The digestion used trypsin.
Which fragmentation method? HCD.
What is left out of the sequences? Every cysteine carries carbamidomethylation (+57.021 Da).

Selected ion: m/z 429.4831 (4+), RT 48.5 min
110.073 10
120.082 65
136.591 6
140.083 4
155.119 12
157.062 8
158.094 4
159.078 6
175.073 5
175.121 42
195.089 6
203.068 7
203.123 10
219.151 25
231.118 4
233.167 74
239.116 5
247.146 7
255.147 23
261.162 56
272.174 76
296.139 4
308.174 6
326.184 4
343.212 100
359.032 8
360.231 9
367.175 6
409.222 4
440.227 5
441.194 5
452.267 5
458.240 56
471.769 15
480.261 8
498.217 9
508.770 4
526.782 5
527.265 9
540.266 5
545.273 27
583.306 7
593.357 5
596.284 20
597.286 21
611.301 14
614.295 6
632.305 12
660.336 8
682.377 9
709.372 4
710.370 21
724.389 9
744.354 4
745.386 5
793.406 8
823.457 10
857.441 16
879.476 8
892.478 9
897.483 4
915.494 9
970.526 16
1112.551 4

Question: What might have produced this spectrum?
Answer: IFVMATHGLLSSDAPR
Confidence: secure, 99%

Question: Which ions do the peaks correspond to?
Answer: imm(H) at 110.073; imm(F) at 120.082; y2++ at 136.591; int SS-H2O at 157.062; y1-NH3 at 158.094; int SS at 175.073; y1 at 175.121; int HG at 195.089; int SD at 203.068; int VM-CO at 203.123; int FV-CO at 219.151; int VM at 231.118; a2 at 233.167; int TH at 239.116; int FV at 247.146; y2-NH3 at 255.147; b2 at 261.162; y2 at 272.174; int THG at 296.139; int HGL at 308.174; y3-NH3 at 326.184; y3 at 343.212; b3 at 360.231; int ATHG at 367.175; int THGL at 409.222; y4-H2O at 440.227; int MATH at 441.194; y4 at 458.240; y10++ at 526.782; y5-H2O at 527.265; y5 at 545.273; y6-H2O at 614.295; y6 at 632.305; y7 at 745.386; b8 at 857.441; y9-H2O at 897.483; y9 at 915.494; b9 at 970.526

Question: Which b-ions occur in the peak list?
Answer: b2, b3, b8 and b9.